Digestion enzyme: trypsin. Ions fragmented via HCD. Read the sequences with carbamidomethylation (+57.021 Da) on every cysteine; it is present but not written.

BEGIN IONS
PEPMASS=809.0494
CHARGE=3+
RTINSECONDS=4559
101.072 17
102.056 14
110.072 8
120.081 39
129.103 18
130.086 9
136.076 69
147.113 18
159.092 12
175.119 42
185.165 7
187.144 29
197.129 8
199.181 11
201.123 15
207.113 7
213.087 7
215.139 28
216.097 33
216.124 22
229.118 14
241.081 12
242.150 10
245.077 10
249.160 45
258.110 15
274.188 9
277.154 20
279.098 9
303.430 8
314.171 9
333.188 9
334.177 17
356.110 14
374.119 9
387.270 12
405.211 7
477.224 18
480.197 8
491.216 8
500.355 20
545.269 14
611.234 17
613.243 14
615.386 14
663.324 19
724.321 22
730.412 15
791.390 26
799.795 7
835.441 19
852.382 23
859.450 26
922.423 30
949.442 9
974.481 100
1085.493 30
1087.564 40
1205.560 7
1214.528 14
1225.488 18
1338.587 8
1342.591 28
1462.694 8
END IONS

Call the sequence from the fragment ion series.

Taking the precursor at m/z 809.0494 with its charge of 3+, we get a neutral mass of 2424.126 Da.

y series from the C-terminal end, starting value H2O + H+ (19.018):
y1 175.119: +156.101 = R
y2 274.188: +99.069 = V
y3 387.270: +113.082 = L/I
y4 500.355: +113.085 = L/I
y5 615.386: +115.031 = D
y6 730.412: +115.026 = D
y7 859.450: +129.038 = E
y8 974.481: +115.031 = D
y9 1087.564: +113.083 = L/I
From the end of the y ladder to the whole peptide (MH+): 1337.57 = an unread stretch

We read the b series from the N-terminus, starting from a proton (1.007):
b? 480.197: +479.190 = an unread stretch
b? 611.234: +131.037 = M
b? 724.321: +113.087 = L/I
b? 852.382: +128.061 = Q
b? 1225.488: +373.106 = an unread stretch
b? 1338.587: +113.099 = L/I

Reading, N- to C-terminus: [479.190]MLQ[373.106]LLDEDDLLVR (unresolved stretches are given as masses). L = Leu or Ile.

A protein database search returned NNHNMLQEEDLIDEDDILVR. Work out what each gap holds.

- NNHN: calculated 479.188, observed 479.190
- EED: calculated 373.112, observed 373.106
The peptide's calculated mass is 2424.123 Da.

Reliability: 0.99
Interpreted peaks:
* 101.072 = Q immonium
* 102.056 = E immonium
* 110.072 = H immonium
* 175.119 = y1
* 274.188 = y2
* 356.110 = int(EED-H2O)
* 374.119 = int(EED)
* 387.270 = y3
* 480.197 = b4
* 491.216 = b8++
* 500.355 = y4
* 611.234 = b5
* 613.243 = b10++
* 615.386 = y5
* 724.321 = b6
* 730.412 = y6
* 852.382 = b7
* 859.450 = y7
* 974.481 = y8
* 1087.564 = y9
* 1225.488 = b10
* 1338.587 = b11
Further peaks fit a co-eluting peptide: YLGAEYMQSVGNMR, charge 2, m/z 809.87; its peaks: b2 277.154, b3 334.177, b4 405.211, y4 477.224, y6 663.324, y8 922.423, y9 1085.493, y10 1214.528, y12 1342.591